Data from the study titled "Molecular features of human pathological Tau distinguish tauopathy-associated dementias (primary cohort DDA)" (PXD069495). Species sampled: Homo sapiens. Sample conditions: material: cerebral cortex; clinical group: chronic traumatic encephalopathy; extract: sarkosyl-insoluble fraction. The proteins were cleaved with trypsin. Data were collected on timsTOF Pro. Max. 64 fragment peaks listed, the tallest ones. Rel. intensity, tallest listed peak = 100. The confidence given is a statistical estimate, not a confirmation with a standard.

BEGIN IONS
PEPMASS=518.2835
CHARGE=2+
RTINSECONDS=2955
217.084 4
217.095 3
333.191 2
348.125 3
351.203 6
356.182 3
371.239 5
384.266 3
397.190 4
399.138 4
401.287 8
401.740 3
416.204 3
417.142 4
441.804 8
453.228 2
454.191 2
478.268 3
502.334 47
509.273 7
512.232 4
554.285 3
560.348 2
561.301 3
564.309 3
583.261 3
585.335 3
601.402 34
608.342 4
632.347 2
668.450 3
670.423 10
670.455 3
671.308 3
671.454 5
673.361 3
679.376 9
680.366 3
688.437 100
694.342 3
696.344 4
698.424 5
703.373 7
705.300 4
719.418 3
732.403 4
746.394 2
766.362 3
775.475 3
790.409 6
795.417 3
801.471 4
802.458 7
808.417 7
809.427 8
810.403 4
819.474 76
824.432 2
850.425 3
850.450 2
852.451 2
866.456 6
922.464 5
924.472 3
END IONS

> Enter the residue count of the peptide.
It has 9 residues.

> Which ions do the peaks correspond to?
688.44 y6, 819.47 y7, 502.33 y4, 601.40 y5, 670.42 y6-H2O, 401.29 y3, 509.27 p-H2O++, 801.47 y7-H2O, 417.14 b4-H2O, 217.08 b2, 348.13 b3

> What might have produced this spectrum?
SEMSVTLLR [very high]

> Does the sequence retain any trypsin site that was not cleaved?
The peptide contains none.

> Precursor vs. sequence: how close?
The expected m/z is 518.2788, making the error +9.1 ppm.

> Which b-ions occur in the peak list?
b2 and b3.